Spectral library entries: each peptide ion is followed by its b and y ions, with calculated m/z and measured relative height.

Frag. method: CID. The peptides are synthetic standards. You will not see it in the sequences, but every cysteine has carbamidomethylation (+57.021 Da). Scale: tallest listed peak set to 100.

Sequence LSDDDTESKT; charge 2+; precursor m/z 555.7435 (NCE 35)
'201.123','4' [b2]
'248.160','2' [y2]
'335.193','3' [y3]
'455.685','5' [y8(2+)]
'496.214','2' [b9(2+)]
'499.201','2' [y9(2+)]
'546.204','100' [b5]
'565.283','2' [y5]
'647.252','2' [b6]
'680.310','4' [y6]
'776.294','6' [b7]
'795.337','1' [y7]
'863.326','5' [b8]
'910.364','15' [y8]
'991.421','3' [b9]
'997.396','7' [y9]

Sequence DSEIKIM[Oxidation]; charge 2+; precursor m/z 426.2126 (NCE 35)
'166.053','3' [y1]
'203.066','25' [b2]
'279.137','7' [y2]
'325.183','8' [y5(2+)]
'332.109','24' [b3]
'368.699','8' [y6(2+)]
'407.232','58' [y3]
'445.193','17' [b4]
'520.316','100' [y4]
'573.288','3' [b5]
'649.359','68' [y5]
'686.372','4' [b6]

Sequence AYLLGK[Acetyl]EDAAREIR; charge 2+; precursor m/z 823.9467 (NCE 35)
'235.108','3' [b2]
'288.203','29' [y2]
'348.192','15' [b3]
'415.728','3' [y7(2+)]
'417.246','8' [y3]
'461.276','5' [b4]
'480.249','2' [y8(2+)]
'518.297','1' [b5]
'565.302','2' [y9(2+)]
'573.347','2' [y4]
'593.812','6' [y10(2+)]
'615.828','2' [b11(2+)]
'644.384','4' [y5]
'650.354','7' [y11(2+)]
'680.349','4' [b12(2+)]
'688.403','11' [b6]
'706.896','11' [y12(2+)]
'715.421','100' [y6]
'736.891','1' [b13(2+)]
'788.428','5' [y13(2+)]
'830.448','4' [y7]
'932.472','19' [b8]
'959.490','3' [y8]
'1074.547','2' [b10]
'1186.617','5' [y10]
'1230.648','9' [b11]
'1299.702','2' [y11]
'1359.690','72' [b12]
'1472.774','22' [b13]

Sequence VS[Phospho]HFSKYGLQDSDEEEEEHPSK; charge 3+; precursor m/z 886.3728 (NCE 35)
'276.104','3' [b4(2+)]
'331.198','40' [y3]
'363.674','3' [y6(2+)]
'404.133','4' [b3]
'428.196','3' [y7(2+)]
'465.199','7' [b7(2+)]
'468.257','26' [y4]
'493.710','4' [b8(2+)]
'550.252','3' [b9(2+)]
'551.201','10' [b4]
'557.238','17' [y9(2+)]
'597.299','19' [y5]
'614.282','6' [b10(2+)]
'614.752','3' [y10(2+)]
'638.233','4' [b5]
'658.268','37' [y11(2+)]
'671.795','3' [b11(2+)]
'715.311','14' [b12(2+)]
'715.781','16' [y12(2+)]
'726.342','17' [y6]
'766.328','7' [b6]
'772.825','13' [b13(2+)]
'779.811','29' [y13(2+)]
'836.353','13' [y14(2+)]
'837.346','100' [b14(2+)]
'864.863','26' [y15(2+)]
'946.395','34' [y16(2+)]
'966.388','9' [b16(2+)]
'984.427','20' [y8]
'986.413','4' [b8]
'1010.443','11' [y17(2+)]
'1030.910','6' [b17(2+)]
'1053.958','30' [y18(2+)]
'1095.431','11' [b18(2+)]
'1099.497','6' [b9]
'1113.469','29' [y9]
'1127.493','21' [y19(2+)]
'1163.960','34' [b19(2+)]
'1196.022','6' [y20(2+)]
'1212.487','1' [b20(2+)]
'1227.556','1' [b10]
'1228.496','10' [y10]
'1256.003','4' [b21(2+)]
'1279.521','1' [y21(2+)]
'1315.528','17' [y11]
'1342.583','1' [b11]
'1430.555','13' [y12]

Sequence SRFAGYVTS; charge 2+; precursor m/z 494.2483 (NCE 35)
'207.098','22' [y2]
'306.166','7' [y3]
'391.209','6' [b3]
'441.727','100' [b8(2+)]
'462.246','4' [b4]
'469.229','1' [y4]
'519.267','1' [b5]
'526.251','2' [y5]
'682.331','19' [b6]
'744.356','1' [y7]
'781.399','53' [b7]
'882.447','8' [b8]

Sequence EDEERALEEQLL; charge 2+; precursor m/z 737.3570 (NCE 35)
'245.186','3' [y2]
'373.245','2' [y3]
'502.287','3' [y4]
'503.162','1' [b4]
'551.238','4' [b9(2+)]
'615.322','24' [y10(2+)]
'631.330','5' [y5]
'659.263','4' [b5]
'671.810','100' [b11(2+)]
'843.384','14' [b7]
'972.427','14' [b8]
'1100.595','1' [y9]
'1101.469','9' [b9]
'1229.637','11' [y10]

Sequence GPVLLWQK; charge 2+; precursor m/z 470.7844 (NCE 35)
'147.113','5' [y1]
'155.081','15' [b2]
'254.150','33' [b3]
'275.171','5' [y2]
'367.234','38' [b4]
'393.747','8' [y6(2+)]
'442.274','9' [y7(2+)]
'461.251','68' [y3]
'480.318','28' [b5]
'574.335','87' [y4]
'666.397','13' [b6]
'687.419','100' [y5]
'786.487','27' [y6]
'794.456','21' [b7]

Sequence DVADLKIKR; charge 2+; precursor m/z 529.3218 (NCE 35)
'175.119','18' [y1]
'215.103','19' [b2]
'272.700','3' [y4(2+)]
'286.140','7' [b3]
'303.214','9' [y2]
'329.242','31' [y5(2+)]
'378.219','1' [b7(2+)]
'386.756','17' [y6(2+)]
'401.167','16' [b4]
'416.298','28' [y3]
'422.274','79' [y7(2+)]
'471.808','100' [y8(2+)]
'514.251','11' [b5]
'544.393','30' [y4]
'642.346','2' [b6]
'657.477','42' [y5]
'755.430','14' [b7]
'772.504','20' [y6]
'843.541','32' [y7]
'883.525','13' [b8]

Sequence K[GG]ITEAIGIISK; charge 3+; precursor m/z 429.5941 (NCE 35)
'147.113','1' [y1]
'229.142','2' [b3(2+)]
'230.660','2' [y4(2+)]
'234.145','4' [y2]
'259.171','9' [y5(2+)]
'293.663','2' [b4(2+)]
'315.713','19' [y6(2+)]
'329.182','10' [b5(2+)]
'347.229','18' [y3]
'351.231','7' [y7(2+)]
'356.229','5' [b2]
'385.724','45' [b6(2+)]
'414.235','13' [b7(2+)]
'415.753','4' [y8(2+)]
'457.277','5' [b3]
'460.313','11' [y4]
'466.277','5' [y9(2+)]
'470.777','12' [b8(2+)]
'517.334','100' [y5]
'527.319','8' [b9(2+)]
'570.835','4' [b10(2+)]
'586.320','9' [b4]
'630.419','12' [y6]
'657.357','53' [b5]
'701.456','2' [y7]
'770.441','5' [b6]
'827.462','4' [b7]

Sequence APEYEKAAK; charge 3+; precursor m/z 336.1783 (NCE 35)
'169.097','4' [b2]
'289.187','3' [y3]
'298.140','1' [b3]
'355.198','6' [y6(2+)]
'419.719','28' [y7(2+)]
'430.711','1' [b8(2+)]
'468.245','100' [y8(2+)]